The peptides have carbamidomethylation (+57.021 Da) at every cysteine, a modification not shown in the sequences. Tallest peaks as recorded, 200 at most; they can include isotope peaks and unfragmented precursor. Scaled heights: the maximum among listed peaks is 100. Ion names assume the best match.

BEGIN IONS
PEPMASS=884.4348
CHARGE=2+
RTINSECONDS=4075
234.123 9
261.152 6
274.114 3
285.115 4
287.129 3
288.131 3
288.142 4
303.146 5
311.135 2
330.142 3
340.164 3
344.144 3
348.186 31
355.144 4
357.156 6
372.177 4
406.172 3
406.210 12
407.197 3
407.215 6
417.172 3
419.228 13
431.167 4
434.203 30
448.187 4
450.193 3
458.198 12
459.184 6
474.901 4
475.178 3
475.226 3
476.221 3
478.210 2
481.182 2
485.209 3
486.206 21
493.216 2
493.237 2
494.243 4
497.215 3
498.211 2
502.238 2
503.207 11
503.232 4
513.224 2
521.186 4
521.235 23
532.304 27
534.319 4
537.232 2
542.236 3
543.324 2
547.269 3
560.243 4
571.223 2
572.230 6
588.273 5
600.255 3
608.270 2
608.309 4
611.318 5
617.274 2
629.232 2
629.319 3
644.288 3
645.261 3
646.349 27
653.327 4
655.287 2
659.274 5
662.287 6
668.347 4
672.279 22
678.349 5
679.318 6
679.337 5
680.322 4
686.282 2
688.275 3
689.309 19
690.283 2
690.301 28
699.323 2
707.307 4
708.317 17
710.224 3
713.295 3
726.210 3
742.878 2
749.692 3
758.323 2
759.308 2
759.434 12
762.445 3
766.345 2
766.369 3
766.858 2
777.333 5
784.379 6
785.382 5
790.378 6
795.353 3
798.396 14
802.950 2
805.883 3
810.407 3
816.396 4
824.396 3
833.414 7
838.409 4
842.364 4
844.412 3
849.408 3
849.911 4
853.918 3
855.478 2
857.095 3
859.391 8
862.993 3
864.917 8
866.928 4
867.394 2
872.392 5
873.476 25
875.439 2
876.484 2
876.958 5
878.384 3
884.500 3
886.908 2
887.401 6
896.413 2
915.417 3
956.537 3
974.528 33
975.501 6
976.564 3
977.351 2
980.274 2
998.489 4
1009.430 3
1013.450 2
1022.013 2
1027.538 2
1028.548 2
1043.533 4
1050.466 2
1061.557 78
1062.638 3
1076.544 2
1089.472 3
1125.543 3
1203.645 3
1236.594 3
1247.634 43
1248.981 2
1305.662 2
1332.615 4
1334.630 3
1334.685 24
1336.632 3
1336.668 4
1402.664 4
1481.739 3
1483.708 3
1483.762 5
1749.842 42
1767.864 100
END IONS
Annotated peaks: 261.152 y2, 348.186 y3, 419.228 y4, 532.304 y5, 646.349 y6, 759.434 y7, 873.476 y8, 974.528 y9, 1061.557 y10, 1247.634 y11, 1334.685 y12, 1481.739 y13, 798.396 y14(2+), 287.129 b3, 434.203 b4, 521.235 b5, 707.307 b6, 1009.430 b9, 629.319 y6-NH3, 855.478 y8-H2O, 1043.533 y10-H2O, 417.172 b4-NH3, 689.309 b6-H2O, 690.283 b6-NH3, 1332.615 b12-NH3, 1402.664 b13-H2O, 406.210 a4, 493.237 a5, 679.318 a6, 875.439 precursor-H2O(2+), 1767.864 precursor, 407.215 a4 isotope, 680.322 a6 isotope
Interpretation: TANFSWSTNLNLASNK
Match confidence: 99%
Other candidates: nothing close
PTMs: none | Chemical formula: C77H118N22O26 | Mass error: -2.1 ppm | Cleavages seen: 13 of 15 | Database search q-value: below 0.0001 | From protein: SusC-like TonB-dependent receptor (Fjoh_3127, A5FF77) | Protein positions: 755-770 | Measured neutral mass: 1766.855 Da | Order taken from the database: T1-A2, N15-K16

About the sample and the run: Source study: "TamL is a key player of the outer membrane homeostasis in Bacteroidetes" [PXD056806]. Species sampled: Flavobacterium johnsoniae. The proteins underwent trypsin digestion. Instrument for these spectra: timsTOF Pro.